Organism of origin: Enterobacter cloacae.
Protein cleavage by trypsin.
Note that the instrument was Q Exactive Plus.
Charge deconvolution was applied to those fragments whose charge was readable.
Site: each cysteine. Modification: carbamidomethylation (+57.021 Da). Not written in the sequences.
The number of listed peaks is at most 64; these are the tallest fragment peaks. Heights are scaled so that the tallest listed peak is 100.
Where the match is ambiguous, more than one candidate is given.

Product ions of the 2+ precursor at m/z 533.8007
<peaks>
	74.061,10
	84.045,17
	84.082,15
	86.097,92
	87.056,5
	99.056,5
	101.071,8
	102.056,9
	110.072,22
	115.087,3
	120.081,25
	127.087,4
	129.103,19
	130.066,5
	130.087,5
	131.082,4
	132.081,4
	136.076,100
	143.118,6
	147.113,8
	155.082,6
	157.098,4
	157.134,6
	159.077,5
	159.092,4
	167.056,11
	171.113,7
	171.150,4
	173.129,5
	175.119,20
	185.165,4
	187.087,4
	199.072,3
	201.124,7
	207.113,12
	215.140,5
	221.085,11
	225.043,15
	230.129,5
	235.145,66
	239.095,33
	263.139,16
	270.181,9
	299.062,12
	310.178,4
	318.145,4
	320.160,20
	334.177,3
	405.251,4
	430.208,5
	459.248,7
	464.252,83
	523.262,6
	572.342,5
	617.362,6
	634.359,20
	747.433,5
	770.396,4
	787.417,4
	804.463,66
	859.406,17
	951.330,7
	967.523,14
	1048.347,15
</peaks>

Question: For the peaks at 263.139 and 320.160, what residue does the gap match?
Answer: A residue mass of 57.021, that of glycine (G), matches the observed gap of 57.021.

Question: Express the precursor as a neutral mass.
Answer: It is 1065.587 Da, since (m/z − 1.00728) × 2 gives that value.

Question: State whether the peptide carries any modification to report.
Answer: No, there is none to report.

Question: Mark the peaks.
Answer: y1 +K = 147.113, y2 +Y = 310.178, y4 +PG = 464.252, y6 +VA = 634.359, y7 +L = 747.433, y8 +G = 804.463, y9 +Y = 967.523, b2 +VY = 263.139, b3 +G = 320.160, y1-18 = 129.103, y1-17 = 130.087, a2 = 235.145, PG-28 internal = 127.087, GL-28 internal = 143.118, PG internal = 155.082, GL internal = 171.113, GLV internal = 270.181, PGY internal = 318.145, YGL internal = 334.177, imm(K-17) = 84.082, imm(L/I) = 86.097, imm(Y) = 136.076

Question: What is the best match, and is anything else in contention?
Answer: VYGLVAPGYK
ID confidence: firm, 99%
Other contenders: n/a

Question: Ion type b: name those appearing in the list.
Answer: b2 and b3.

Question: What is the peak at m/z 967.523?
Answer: The ion at m/z 967.523 is y9, corresponding to the last 9 residues (YGLVAPGYK), charge 1+.